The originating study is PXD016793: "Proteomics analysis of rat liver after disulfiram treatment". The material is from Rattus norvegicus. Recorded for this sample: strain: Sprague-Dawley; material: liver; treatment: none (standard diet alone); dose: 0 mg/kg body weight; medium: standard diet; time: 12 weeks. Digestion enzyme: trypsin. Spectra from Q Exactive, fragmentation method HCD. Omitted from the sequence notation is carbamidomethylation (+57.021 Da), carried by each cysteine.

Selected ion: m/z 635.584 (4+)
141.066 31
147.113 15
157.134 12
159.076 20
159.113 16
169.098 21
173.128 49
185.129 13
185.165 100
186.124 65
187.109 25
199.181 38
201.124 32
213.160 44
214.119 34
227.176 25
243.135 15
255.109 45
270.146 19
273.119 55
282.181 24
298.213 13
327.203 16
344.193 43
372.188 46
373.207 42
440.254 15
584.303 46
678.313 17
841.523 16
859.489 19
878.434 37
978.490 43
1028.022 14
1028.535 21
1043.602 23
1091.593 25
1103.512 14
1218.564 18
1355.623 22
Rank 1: GTNVIVSLSSILHDDKEFPNPEK
How sure: strong
Also possible: none
Formula: C112H179N29O38
Bonds covered: 10 of 22
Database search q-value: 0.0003
Protein match: Cytochrome P450 2C11 (Cyp2c11, P08683)
Species: Rattus norvegicus
Precursor neutral mass: 2538.307 Da
Order taken from the database: G1-T2, V6-L8, S9-L12, D14-F18, P19-N20, P21-E22
Annotated peaks: 147.113 [y_1], 373.207 [y_3], 187.109 [y_3(2+)], 584.303 [y_5], 1218.564 [y_10], 1355.623 [y_11], 678.313 [y_11(2+)], 878.434 [y_15(2+)], 1028.022 [y_18(2+)], 159.076 [b_2], 273.119 [b_3], 372.188 [b_4], 141.066 [b_2-H2O], 255.109 [b_3-H2O], 344.193 [a_4], 173.128 [int SL-CO], 185.165 [int VI-CO], 186.124 [int NV-CO], 199.181 [int IL-CO], 201.124 [int SL], 213.160 [int VI], 214.119 [int NV], 227.176 [int IL], 327.203 [int NVI]